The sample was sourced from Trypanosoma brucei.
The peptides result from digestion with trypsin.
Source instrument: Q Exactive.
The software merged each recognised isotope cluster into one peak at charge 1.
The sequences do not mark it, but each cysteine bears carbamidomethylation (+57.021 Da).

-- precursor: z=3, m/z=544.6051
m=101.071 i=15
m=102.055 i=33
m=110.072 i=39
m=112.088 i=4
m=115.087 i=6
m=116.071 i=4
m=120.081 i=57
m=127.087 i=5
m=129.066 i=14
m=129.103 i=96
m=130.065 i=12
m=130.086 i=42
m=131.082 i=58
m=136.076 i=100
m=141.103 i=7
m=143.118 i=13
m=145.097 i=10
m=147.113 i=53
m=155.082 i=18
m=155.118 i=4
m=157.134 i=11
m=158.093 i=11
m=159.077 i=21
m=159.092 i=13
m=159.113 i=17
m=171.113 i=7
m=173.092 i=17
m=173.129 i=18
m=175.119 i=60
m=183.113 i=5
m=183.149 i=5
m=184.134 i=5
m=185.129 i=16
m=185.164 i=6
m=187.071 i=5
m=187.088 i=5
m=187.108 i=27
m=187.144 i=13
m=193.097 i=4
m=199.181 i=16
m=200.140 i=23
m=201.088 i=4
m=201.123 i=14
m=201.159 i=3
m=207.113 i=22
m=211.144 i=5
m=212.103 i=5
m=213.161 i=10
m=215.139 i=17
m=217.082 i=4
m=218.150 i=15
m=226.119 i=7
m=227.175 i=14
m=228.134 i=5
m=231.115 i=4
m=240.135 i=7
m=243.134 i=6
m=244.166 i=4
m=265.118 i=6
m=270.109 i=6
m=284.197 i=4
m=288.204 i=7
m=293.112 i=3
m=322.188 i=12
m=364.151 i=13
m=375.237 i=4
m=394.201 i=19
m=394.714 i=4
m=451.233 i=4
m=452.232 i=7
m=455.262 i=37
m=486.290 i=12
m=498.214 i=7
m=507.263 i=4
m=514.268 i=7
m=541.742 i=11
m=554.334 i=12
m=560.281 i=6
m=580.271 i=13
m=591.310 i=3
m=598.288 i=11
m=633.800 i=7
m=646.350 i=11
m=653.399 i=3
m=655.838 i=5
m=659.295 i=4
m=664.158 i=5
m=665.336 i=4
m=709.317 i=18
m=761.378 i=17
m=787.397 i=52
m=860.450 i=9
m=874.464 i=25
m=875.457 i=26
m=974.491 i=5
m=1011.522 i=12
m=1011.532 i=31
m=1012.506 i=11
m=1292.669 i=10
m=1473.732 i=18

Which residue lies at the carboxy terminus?
Residue: arginine (R).

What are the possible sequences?
  SAYEAVHLDEAATVR (prob. 0.99)

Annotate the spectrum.
102.055 (Imm-E), 110.072 (Imm-H), 112.088 (Imm-R-NH3), 131.082 (a2), 136.076 (Imm-Y), 158.093 (y1-NH3), 159.077 (b2), 175.119 (y1), 364.151 (int. AYE), 375.237 (y3), 591.310 (y11^2), 646.350 (y6), 655.838 (y12^2), 761.378 (y7), 874.464 (y8), 1011.522 (y9), 1292.669 (y12-H2O), 1473.732 (y13)

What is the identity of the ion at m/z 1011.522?
At m/z 1011.522: y9, corresponding to the last 9 residues (HLDEAATVR), charge 1+.

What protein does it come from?
L-2-hydroxyglutarate dehydrogenase, mitochondrial (Tb10.6k15.1040, Q38A39), residues 26 to 40.

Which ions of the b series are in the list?
b2.